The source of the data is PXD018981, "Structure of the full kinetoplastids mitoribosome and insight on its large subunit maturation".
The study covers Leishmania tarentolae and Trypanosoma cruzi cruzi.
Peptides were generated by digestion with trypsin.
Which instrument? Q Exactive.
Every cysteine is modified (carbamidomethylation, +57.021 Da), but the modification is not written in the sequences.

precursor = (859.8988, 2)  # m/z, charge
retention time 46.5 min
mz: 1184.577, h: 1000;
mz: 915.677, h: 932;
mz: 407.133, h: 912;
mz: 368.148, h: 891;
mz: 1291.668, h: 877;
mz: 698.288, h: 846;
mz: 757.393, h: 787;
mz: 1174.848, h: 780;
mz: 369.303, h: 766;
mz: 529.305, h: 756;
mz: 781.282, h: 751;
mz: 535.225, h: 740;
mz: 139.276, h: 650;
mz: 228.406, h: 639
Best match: GN[Ammonia-loss]HDKYTYNQATPAR, 0.35
Neutral mass: 1717.783 Da
Peak assignments:
mz: 1184.577, h: 1000, label: y10;
mz: 915.677, h: 932, label: unknown;
mz: 407.133, h: 912, label: b4;
mz: 368.148, h: 891, label: unknown;
mz: 1291.668, h: 877, label: unknown;
mz: 698.288, h: 846, label: b6;
mz: 757.393, h: 787, label: y7;
mz: 1174.848, h: 780, label: unknown;
mz: 369.303, h: 766, label: unknown;
mz: 529.305, h: 756, label: unknown;
mz: 781.282, h: 751, label: unknown;
mz: 535.225, h: 740, label: b5;
mz: 139.276, h: 650, label: unknown;
mz: 228.406, h: 639, label: unknown